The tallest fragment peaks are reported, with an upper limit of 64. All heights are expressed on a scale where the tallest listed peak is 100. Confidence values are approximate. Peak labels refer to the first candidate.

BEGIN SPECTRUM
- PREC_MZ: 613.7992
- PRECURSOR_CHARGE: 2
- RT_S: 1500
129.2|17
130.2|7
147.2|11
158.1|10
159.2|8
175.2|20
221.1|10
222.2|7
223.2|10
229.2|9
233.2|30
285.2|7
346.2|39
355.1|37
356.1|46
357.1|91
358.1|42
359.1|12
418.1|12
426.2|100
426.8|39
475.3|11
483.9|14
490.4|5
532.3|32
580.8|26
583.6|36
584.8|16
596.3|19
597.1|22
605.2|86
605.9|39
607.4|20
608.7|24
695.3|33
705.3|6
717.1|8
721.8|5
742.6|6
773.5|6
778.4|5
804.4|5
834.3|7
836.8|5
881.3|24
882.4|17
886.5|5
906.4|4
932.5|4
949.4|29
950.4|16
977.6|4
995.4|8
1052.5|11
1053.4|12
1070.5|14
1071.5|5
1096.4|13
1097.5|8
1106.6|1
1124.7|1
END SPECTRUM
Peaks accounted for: {"y1": 175.2, "y3": 346.2, "y4": 475.3, "y6": 695.3, "y7 2+": 426.2, "y8 2+": 483.9, "b7": 881.3, "b8": 995.4, "b9": 1052.5, "y1-NH3": 158.1, "y7-NH3": 834.3, "y8-NH3": 949.4, "y9-NH3": 1096.4, "b8-H2O": 977.6, "a2": 233.2, "y5 or b4": 532.3, "precursor-H2O 2+": 605.2, "b7 isotope": 882.4, "y8-NH3 isotope": 950.4, "y9-NH3 isotope": 1097.5}
Putative peptide: LFDRYGENGR [0.99]
Elemental formula: C53H79N17O17
Mass error: -0.1 ppm
Share of listed intensity explained: 44%
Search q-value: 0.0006
Protein match: Zinc transporter ZIP10 (Slc39a10, Q6P5F6)
Protein positions: 67-76
Organism: Mus musculus

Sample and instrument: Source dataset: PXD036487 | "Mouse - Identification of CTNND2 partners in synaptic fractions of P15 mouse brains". Sample organism: Mus musculus. Sample conditions: strain: Swiss; material: brain synaptic membrane fraction; time: postnatal day 15. Protease for the digest: trypsin. Mass spectrometer Orbitrap Fusion, fragmentation HCD. MS2 resolution: low (0.5 m/z tolerance).